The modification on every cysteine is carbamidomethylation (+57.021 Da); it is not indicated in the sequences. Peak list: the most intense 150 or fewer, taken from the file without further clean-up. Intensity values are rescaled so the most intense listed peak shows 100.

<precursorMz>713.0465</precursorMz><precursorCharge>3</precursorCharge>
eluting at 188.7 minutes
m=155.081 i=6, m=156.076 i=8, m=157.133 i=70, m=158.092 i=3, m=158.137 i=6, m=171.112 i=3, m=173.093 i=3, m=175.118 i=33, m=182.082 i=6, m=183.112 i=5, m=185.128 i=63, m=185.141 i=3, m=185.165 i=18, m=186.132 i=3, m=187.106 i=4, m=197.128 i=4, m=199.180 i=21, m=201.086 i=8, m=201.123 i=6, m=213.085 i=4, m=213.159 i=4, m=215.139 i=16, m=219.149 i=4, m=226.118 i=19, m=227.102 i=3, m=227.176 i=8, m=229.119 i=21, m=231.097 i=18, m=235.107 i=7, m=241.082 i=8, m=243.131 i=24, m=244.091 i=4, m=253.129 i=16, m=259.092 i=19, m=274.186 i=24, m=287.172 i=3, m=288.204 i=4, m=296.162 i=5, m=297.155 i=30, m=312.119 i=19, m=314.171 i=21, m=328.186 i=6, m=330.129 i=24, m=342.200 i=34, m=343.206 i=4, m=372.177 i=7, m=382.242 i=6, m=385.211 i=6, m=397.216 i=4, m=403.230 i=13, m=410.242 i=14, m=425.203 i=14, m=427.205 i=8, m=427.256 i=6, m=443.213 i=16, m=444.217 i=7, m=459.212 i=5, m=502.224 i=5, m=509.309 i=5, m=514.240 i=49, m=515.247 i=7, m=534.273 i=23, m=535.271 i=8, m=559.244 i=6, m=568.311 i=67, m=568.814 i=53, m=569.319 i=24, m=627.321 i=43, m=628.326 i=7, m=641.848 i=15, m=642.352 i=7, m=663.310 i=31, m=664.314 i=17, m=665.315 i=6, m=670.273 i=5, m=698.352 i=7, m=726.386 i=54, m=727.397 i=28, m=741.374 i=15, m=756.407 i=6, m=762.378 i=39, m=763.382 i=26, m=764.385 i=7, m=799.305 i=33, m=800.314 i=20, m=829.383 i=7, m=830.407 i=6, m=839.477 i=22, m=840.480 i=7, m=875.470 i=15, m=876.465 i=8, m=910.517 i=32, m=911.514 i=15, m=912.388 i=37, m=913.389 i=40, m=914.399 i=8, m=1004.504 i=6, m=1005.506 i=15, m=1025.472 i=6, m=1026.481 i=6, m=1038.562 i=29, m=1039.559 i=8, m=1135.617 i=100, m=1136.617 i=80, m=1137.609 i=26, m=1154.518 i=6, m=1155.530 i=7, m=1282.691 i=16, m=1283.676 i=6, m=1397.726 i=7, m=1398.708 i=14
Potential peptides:
  ALEEALLDFPGAAIVISHDR, very strong, 99%
Precursor mass error: -1.8 ppm
Share of listed intensity explained: 64%
Cleavages seen: 14 of 19
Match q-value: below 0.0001
Matched peaks:
| m/z | ion |
|---|---|
| 155.08 | int(PG) |
| 157.13 | a2 |
| 158.09 | y1-NH3 |
| 158.14 | a2 iso1 |
| 173.09 | int(EA-CO) |
| 175.12 | y1 |
| 183.11 | int(IS-H2O) |
| 185.13 | b2 |
| 185.17 | int(IV-CO) |
| 186.13 | b2 iso1 |
| 199.18 | int(LL-CO) |
| 201.09 | int(EA) |
| 201.12 | int(IS) |
| 213.16 | int(IV) |
| 226.12 | int(PGA) |
| 227.18 | int(LL) |
| 229.12 | int(LD) |
| 231.10 | int(EE-CO) |
| 241.08 | int(EE-H2O) |
| 259.09 | int(EE) |
| 296.16 | b3-H2O |
| 297.16 | int(PGAA) |
| 312.12 | int(EEA-H2O) |
| 314.17 | b3 |
| 330.13 | int(EEA) |
| 342.20 | int(LLD) |
| 343.21 | int(LLD) iso1 |
| 372.18 | int(LEE) |
| 410.24 | int(PGAAI) |
| 425.20 | b4-H2O |
| 427.21 | y3 |
| 427.26 | int(EALL) |
| 443.21 | b4 |
| 444.22 | b4 iso1 |
| 509.31 | int(PGAAIV) |
| 514.24 | y4 |
| 515.25 | y4 iso1 |
| 568.31 | y11(2+) |
| 568.81 | y11(2+) iso1 |
| 569.32 | y11(2+) iso2 |
| 627.32 | y5 |
| 628.33 | y5 iso1 |
| 641.85 | y12(2+) |
| 642.35 | y12(2+) iso1 |
| 726.39 | y6 |
| 839.48 | y7 |
| 840.48 | y7 iso1 |
| 910.52 | y8 |
| 911.51 | y8 iso1 |
| 1038.56 | y10 |
| 1039.56 | y10 iso1 |
| 1135.62 | y11 |
| 1136.62 | y11 iso1 |
| 1282.69 | y12 |
| 1397.73 | y13 |

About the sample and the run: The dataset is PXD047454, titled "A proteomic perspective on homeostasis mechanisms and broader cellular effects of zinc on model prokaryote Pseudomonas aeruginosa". Biological source: Pseudomonas aeruginosa PAO1. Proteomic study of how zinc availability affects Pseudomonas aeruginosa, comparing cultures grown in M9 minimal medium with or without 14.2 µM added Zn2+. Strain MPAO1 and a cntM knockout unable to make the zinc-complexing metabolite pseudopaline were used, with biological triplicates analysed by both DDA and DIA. Conditions of this sample: material: cells; medium: M9 minimal medium; time: 16 h (mid-log phase). Enzymatic digestion was performed using trypsin. Tandem mass spectra were obtained on Q Exactive.